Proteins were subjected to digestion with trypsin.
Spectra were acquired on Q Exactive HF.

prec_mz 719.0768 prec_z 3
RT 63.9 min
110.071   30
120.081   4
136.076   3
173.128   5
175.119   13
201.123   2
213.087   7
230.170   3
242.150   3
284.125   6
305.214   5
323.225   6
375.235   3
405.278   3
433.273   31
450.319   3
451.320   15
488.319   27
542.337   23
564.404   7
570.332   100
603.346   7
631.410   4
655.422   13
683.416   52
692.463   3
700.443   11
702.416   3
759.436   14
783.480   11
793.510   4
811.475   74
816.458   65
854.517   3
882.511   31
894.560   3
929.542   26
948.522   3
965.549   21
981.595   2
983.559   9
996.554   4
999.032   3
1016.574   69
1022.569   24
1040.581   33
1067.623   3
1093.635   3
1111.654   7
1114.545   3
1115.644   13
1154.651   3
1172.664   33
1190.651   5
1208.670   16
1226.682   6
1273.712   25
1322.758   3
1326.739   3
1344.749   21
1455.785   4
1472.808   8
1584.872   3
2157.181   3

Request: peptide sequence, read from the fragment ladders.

The uncharged mass of the precursor at m/z 719.0768 (3+) is 2154.209 Da.

y-ion series, C-terminus onward, starting at 19.018 (water plus a proton):
y1 175.119: +156.101 = R
y3 375.235: +200.116 = possibly L/I + S, or T + V
y4 488.319: +113.084 = L/I
y5 603.346: +115.027 = D
y6 702.416: +99.070 = V
y7 759.436: +57.020 = G
y8 816.458: +57.022 = G
y9 929.542: +113.084 = L/I
y10 1016.574: +87.032 = S
y11 1115.644: +99.070 = V
y12 1172.664: +57.020 = G
y13 1273.712: +101.048 = T
y14 1344.749: +71.037 = A
y15 1472.808: +128.059 = Q
Gap between the last y ion and the whole peptide (MH+): 682.41 = unidentified residues

From a start of one proton (1.007), the b ions read from the N-terminal end:
b1 433.273: +432.266 = Q with the terminal +304.21
b2 570.332: +137.059 = H
b3 683.416: +113.084 = L/I
b4 811.475: +128.059 = Q
b5 882.511: +71.036 = A
b6 983.559: +101.048 = T
b7 1040.581: +57.022 = G
b9 1226.682: +186.101 = possibly S + V

Reading, N- to C-terminus: (tmtpro)-QHLQATGVSLGGVDL{200.116}R (unresolved stretches are given as masses). Leu and Ile weigh the same, so both are written L.

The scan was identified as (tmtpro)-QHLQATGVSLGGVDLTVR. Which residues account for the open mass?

TV weighs 200.116, for the gap of 200.116.
The peptide's calculated mass is 2154.208 Da.

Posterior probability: 99%
Marked peaks: 175.12 -> y1; 375.24 -> y3; 488.32 -> y4; 603.35 -> y5; 702.42 -> y6; 759.44 -> y7; 816.46 -> y8; 929.54 -> y9; 1016.57 -> y10; 1115.64 -> y11; 1172.66 -> y12; 1273.71 -> y13; 1344.75 -> y14; 1472.81 -> y15; 433.27 -> b1; 570.33 -> b2; 683.42 -> b3; 811.48 -> b4; 882.51 -> b5; 983.56 -> b6; 1040.58 -> b7; 1226.68 -> b9; 1154.65 -> y12-H2O; 1326.74 -> y14-H2O; 1455.79 -> y15-NH3; 965.55 -> b6-H2O; 1022.57 -> b7-H2O; 1208.67 -> b9-H2O; 405.28 -> a1; 542.34 -> a2; 655.42 -> a3; 783.48 -> a4; 854.52 -> a5; 173.13 -> int. SL-CO; 201.12 -> int. SL; 242.15 -> int. LQ; 110.07 -> immonium H; 305.21 -> whole tag